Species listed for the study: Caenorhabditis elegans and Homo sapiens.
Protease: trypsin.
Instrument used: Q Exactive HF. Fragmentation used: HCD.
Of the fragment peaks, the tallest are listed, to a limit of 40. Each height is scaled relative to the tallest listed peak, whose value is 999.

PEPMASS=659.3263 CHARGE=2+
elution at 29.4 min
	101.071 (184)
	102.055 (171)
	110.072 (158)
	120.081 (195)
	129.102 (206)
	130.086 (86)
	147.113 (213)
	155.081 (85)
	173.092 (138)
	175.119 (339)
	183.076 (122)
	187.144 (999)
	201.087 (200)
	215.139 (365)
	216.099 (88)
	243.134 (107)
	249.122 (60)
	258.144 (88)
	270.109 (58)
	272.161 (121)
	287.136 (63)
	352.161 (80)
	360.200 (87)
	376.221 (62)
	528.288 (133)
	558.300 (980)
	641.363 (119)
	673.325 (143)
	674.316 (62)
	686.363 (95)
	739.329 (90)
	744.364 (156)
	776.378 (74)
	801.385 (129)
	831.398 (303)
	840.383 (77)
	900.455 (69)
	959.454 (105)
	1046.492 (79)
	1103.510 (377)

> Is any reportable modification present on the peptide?
No.

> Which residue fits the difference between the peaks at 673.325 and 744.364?
Gap 71.039: alanine (A), residue mass 71.037.

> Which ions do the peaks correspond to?
187.144 [a2] | 558.300 [y5] | 1103.510 [y11] | 215.139 [b2] | 175.119 [y1] | 831.398 [y8] | 101.071 [Imm-Q] | 744.364 [y7] | 673.325 [y6] | 272.161 [b3] | 959.454 [y9] | 216.099 [SQ internal] | 258.144 [LGS internal] | 360.200 [y3] | 1046.492 [y10] | 287.136 [QSA internal]

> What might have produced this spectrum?
TLGSQSADPTGQR
Reliability: very high, 99%
Other candidates: none
Likely also present: ESAEVDSAPAAGGR/2 at m/z 658.81, with 528.288 [y6] | 686.363 [y8] | 801.385 [y9] | 900.455 [y10]